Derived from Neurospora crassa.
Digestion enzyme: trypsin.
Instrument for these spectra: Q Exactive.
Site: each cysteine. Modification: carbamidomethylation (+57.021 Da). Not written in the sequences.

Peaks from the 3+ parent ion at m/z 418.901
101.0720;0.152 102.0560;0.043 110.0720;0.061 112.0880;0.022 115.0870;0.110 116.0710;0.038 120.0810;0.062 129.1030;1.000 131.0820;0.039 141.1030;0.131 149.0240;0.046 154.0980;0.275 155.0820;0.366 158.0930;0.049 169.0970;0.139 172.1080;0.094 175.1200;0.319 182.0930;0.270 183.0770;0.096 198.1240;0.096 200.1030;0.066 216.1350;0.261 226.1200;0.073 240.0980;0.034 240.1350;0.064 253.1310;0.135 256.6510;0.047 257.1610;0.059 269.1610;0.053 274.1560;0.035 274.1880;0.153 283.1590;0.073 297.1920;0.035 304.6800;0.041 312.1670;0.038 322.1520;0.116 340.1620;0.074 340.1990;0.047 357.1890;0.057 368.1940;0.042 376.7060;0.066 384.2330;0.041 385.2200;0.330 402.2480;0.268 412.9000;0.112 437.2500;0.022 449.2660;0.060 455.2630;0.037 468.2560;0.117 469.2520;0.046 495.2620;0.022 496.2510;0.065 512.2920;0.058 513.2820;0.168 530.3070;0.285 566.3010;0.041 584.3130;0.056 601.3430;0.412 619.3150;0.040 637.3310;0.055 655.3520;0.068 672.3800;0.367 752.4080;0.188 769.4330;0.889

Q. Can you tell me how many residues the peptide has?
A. Length: 12 residues.

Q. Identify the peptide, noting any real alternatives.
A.
1. QAASKPAAQQVR (0.99)

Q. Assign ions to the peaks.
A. 101.0720 (a1) | 112.0880 (Imm-R-NH3) | 141.1030 (PA-CO internal) | 158.0930 (y1-NH3) | 169.0970 (PA internal) | 172.1080 (a2) | 175.1200 (y1) | 182.0930 (b2-H2O) | 183.0770 (b2-NH3) | 198.1240 (SK-H2O internal) | 200.1030 (b2) | 216.1350 (SK internal) | 240.1350 (PAA internal) | 253.1310 (b3-H2O) | 257.1610 (y2-NH3) | 274.1880 (y2) | 283.1590 (b6-H2O^2) | 297.1920 (KPA internal) | 340.1620 (b4-H2O) | 368.1940 (PAAQ internal) | 376.7060 (y7-NH3^2) | 384.2330 (y3-H2O) | 385.2200 (y7^2) | 402.2480 (y3) | 412.9000 (prec-H2O^3) | 449.2660 (y8^2) | 468.2560 (b5-H2O) | 496.2510 (PAAQQ internal) | 512.2920 (y4-H2O) | 513.2820 (y4-NH3) | 530.3070 (y4) | 584.3130 (y5-NH3) | 601.3430 (y5) | 637.3310 (b7-NH3) | 655.3520 (y6-NH3) | 672.3800 (y6) | 752.4080 (y7-NH3) | 769.4330 (y7)

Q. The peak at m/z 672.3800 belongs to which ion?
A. It is y6 at m/z 672.3800: the last 6 residues (AAQQVR), charge 1+.

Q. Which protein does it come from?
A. Protein arg-6, mitochondrial (arg-6, P54898), residues 499 to 510.

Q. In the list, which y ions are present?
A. y1, y2, y3, y4, y5, y6, y7 and y8.